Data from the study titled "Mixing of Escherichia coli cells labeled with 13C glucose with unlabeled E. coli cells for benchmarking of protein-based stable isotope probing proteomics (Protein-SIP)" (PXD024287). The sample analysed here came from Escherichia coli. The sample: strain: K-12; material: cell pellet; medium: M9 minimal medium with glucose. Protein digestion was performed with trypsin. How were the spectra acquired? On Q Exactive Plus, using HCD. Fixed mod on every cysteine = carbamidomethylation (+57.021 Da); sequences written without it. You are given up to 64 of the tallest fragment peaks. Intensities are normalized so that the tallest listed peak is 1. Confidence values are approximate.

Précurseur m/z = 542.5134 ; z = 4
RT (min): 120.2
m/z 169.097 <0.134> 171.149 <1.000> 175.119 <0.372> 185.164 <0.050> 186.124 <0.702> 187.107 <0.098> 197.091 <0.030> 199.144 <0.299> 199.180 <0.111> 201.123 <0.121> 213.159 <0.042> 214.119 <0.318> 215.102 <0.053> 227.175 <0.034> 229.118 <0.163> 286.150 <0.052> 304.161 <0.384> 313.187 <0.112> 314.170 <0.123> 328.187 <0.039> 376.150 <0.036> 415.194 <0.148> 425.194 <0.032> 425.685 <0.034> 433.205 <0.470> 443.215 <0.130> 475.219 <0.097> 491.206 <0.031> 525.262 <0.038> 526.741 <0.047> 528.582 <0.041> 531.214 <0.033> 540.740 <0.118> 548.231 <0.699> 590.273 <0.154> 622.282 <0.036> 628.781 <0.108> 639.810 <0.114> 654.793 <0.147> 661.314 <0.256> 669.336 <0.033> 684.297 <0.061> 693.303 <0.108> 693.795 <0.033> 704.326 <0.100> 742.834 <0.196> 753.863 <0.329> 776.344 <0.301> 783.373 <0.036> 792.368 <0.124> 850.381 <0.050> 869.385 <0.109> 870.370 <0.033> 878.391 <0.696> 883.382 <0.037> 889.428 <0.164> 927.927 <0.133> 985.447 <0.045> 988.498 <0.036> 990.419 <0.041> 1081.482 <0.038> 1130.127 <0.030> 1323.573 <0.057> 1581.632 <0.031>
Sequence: VVNVGDVVEVMVLDIDEER plus a potassium ion in place of a proton (+37.956 Da), site not determined 90%
Explained peaks: 171.15 a2, 175.12 y1, 185.16 VL-28 internal, 186.12 VN-28 internal, 187.11 DV-28 internal, 199.14 b2, 201.12 LD-28 internal, 213.16 VL internal, 214.12 VN internal, 215.10 DV internal, 229.12 LD internal, 286.15 y2-18, 304.16 y2, 313.19 b3, 314.17 DVV internal, 328.19 VLD internal, 415.19 y3-18, 433.21 y3, 531.21 y4-17, 548.23 y4, 661.31 y5, 684.30 y11-18^2, 693.30 y11^2, 742.83 y12^2, 776.34 y6, 783.37 y13-18^2, 792.37 y13^2, 869.39 y15-18^2, 878.39 y15^2, 889.43 y7, 927.93 y16^2, 988.50 y8